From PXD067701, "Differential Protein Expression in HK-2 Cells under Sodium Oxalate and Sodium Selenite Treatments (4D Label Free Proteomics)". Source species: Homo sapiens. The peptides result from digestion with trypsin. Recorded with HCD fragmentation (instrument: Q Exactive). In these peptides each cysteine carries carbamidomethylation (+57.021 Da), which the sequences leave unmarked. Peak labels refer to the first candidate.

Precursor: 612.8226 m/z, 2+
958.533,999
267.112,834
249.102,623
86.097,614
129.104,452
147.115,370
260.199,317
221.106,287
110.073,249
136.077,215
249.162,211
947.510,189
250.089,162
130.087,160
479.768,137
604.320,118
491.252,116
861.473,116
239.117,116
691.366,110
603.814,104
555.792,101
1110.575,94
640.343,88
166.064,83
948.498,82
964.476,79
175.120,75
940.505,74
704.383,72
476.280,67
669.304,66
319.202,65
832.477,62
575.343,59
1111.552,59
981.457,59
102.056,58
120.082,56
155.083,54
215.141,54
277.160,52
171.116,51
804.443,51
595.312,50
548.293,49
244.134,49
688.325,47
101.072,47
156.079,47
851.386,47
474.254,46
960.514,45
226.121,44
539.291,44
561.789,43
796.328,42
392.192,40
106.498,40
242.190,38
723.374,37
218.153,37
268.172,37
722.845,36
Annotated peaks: 147.115 [y1 +K], 218.153 [y2 +A], 319.202 [y3 +T], 491.252 [y5 +GD], 691.366 [y7 +SI], 804.443 [y8 +L], 861.473 [y9 +G], 958.533 [y10 +P], 479.768 [y10(2+)], 548.293 [y11(2+) +H], 267.112 [b2 +EH], 129.104 [y1-18], 130.087 [y1-17], 940.505 [y10-18], 539.291 [y11-18(2+)], 249.102 [b2-18], 102.056 [a1], 239.117 [a2], 603.814 [p-18(2+)], 155.083 [PG internal], 171.116 [GL internal], 86.097 [L/I immonium], 110.073 [H immonium], 604.320 [p-18(2+) 13C]
Potential peptides:
1) EHPGLSIGDTAK (99%)
Mods: none | Theoretical neutral mass: 1223.6146 Da | Error: +13.1 ppm | Matched intensity: 63% | Cleavages seen: 9 of 11 | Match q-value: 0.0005 | From protein: High mobility group protein B2 (HMGB2, P26583) | Species: Homo sapiens | Specificity: one end was not made by the enzyme | Order not shown by the fragments: S6-I7, G8-D9